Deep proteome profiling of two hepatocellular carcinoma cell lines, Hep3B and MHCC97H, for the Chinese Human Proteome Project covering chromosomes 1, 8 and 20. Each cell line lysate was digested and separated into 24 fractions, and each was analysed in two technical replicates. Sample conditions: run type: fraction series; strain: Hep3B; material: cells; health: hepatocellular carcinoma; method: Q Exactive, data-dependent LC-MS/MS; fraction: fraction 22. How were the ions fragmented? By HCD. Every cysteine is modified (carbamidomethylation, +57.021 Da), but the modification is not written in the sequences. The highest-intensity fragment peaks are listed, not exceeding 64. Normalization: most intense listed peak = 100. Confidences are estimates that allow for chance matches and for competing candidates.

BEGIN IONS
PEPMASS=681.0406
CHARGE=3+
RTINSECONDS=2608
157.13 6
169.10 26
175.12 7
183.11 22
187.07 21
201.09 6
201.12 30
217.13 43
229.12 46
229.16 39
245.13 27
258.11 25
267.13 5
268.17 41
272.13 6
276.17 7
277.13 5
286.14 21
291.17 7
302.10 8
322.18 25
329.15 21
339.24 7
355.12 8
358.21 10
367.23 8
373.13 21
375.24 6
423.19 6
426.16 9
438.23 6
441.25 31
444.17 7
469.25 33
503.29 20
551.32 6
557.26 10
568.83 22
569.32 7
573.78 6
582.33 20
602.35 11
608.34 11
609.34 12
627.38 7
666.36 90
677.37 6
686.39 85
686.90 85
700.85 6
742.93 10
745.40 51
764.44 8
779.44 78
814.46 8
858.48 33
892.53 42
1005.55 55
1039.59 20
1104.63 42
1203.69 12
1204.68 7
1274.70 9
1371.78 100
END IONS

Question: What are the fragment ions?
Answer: 291.17 y3 +GSK | 438.23 y4 +F | 551.32 y5 +L | 276.17 y5(2+) | 608.34 y6 +G | 745.40 y7 +H | 858.48 y8 +L | 1005.55 y9 +F | 1104.63 y10 +V | 1203.69 y11 +V | 602.35 y11(2+) | 1371.78 y13 +PA | 686.39 y13(2+) | 742.93 y14(2+) +L | 229.12 b2 +LD | 286.14 b3 +G | 557.26 b6 +EAA | 201.12 a2 | 258.11 int GEA | 268.17 int PAV | 272.13 int EAA | 302.10 int DGE | 329.15 int GEAA | 367.23 int PAVV | 373.13 int DGEA | 686.90 y13(2+)+i

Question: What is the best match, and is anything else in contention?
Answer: LDGEAALPAVVFLHGLFGSK
Reliability: high, 99%

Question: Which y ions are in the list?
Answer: y3, y4, y5, y6, y7, y8, y9, y10, y11, y13 and y14.

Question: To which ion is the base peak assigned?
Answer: Peak m/z 1371.78 -> y13: the last 13 residues (PAVVFLHGLFGSK), charge 1+.

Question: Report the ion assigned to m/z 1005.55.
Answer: Assignment for m/z 1005.55: y9, i.e. the last 9 residues (FLHGLFGSK), charge 1+.

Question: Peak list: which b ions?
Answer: b2, b3 and b6.